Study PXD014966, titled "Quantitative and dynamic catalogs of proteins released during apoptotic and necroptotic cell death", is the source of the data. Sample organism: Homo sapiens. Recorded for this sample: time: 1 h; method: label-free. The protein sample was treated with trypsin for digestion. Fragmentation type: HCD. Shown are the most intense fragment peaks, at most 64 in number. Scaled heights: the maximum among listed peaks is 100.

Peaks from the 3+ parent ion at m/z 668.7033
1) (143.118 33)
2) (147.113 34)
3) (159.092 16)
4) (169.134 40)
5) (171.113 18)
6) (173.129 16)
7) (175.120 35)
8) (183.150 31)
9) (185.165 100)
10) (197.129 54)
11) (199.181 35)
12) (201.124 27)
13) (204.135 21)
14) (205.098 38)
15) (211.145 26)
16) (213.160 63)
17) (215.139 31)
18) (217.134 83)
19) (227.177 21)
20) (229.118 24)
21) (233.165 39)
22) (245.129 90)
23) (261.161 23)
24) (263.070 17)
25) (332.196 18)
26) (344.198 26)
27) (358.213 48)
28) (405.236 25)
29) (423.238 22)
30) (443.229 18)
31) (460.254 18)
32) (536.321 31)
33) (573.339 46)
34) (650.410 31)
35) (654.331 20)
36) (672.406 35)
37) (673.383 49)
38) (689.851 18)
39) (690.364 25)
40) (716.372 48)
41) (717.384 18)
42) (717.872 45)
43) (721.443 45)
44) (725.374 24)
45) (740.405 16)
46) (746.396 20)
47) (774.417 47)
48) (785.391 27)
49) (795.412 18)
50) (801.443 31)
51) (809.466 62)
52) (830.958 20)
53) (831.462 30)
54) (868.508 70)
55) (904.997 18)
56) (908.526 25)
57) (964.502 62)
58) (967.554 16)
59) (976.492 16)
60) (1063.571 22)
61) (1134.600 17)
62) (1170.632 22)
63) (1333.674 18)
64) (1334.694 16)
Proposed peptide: VPFILTYDFVHVIQQGK
Reliability: 0.99
Competing matches: none close
Chemical formula: C97H146N22O24 | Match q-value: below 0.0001 | Organism: Homo sapiens | Observed mass: 2003.088 Da
What each peak is:
ion	m/z
y1	147.113
a2	169.134
b2	197.129
y2	204.135
y3	332.196
b3	344.198
internal PFI	358.213
y7^2+	405.236
y4-17	443.229
y4	460.254
y5	573.339
y6	672.406
y12^2+	717.872
y13^2+	774.417
y7	809.466
y14^2+	830.958
y14^2+ isotope	831.462
y8	908.526
y10	1170.632